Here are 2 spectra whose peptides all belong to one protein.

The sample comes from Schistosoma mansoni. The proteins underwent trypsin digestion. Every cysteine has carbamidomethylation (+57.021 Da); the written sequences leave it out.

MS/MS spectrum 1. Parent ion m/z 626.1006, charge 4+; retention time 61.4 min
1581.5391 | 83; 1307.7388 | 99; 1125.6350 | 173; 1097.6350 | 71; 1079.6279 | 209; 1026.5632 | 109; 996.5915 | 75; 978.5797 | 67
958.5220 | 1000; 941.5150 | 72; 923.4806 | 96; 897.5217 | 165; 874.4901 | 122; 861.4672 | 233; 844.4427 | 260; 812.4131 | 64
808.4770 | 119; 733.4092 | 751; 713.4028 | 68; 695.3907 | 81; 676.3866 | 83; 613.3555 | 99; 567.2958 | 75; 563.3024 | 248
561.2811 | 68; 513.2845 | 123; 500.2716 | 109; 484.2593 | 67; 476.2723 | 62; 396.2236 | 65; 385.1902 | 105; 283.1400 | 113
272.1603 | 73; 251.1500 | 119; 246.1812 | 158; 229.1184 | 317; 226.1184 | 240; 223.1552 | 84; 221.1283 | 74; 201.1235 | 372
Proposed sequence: VETGIIKPGMVVTFAPQGLSTEVK (almost certain)
Ion assignments: {"y_2": 246.1812, "y_4": 476.2723, "y_5": 563.3024, "y_6": 676.3866, "y_7": 733.4092, "y_8": 861.4672, "y_9": 958.5220, "b_2": 229.1184, "b_5": 500.2716, "b_6": 613.3555, "b_10": 1026.5632, "b_11": 1125.6350, "y_8-NH3": 844.4427, "b_13-H2O": 1307.7388, "a_2": 201.1235, "a_11": 1097.6350, "PQ internal": 226.1184, "TGI internal": 272.1603, "PQG internal": 283.1400, "PGMV internal": 385.1902, "PQGL internal": 396.2236, "PGMVV internal": 484.2593}

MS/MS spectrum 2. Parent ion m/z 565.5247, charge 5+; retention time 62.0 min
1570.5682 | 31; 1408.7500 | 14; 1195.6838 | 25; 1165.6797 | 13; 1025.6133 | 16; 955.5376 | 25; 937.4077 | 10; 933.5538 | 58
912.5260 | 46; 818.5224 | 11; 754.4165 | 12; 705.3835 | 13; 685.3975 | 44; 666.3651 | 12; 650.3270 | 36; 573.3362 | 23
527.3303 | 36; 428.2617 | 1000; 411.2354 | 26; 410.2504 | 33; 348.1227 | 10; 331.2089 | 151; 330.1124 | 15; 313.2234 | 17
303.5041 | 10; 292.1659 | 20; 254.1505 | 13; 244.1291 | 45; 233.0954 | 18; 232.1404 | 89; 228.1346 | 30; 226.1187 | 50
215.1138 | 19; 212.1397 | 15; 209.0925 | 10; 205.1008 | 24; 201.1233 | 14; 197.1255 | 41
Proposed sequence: MTDKPLRIPLQDVYKIGGIGTVPVGR (almost certain)
Ion assignments: {"y_2": 232.1404, "y_3": 331.2089, "y_4": 428.2617, "y_5": 527.3303, "y_7": 685.3975, "y_10": 912.5260, "y_11": 1025.6133, "b_2": 233.0954, "b_3": 348.1227, "b_8": 955.5376, "b_10": 1165.6797, "b_12": 1408.7500, "b_13++": 754.4165, "y_2-NH3": 215.1138, "y_4-H2O": 410.2504, "y_4-NH3": 411.2354, "b_3-H2O": 330.1124, "a_2": 205.1008, "TV internal": 201.1233, "IGG internal": 228.1346, "DK internal": 244.1291, "PVG internal": 254.1505, "YK internal": 292.1659}

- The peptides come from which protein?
  Elongation factor 1-alpha (G4VAD2).

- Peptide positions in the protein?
  MTDKPLRIPLQDVYKIGGIGTVPVGR (245-270), VETGIIKPGMVVTFAPQGLSTEVK (271-294).

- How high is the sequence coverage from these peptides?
  11% of the sequence (50 out of 465 residues).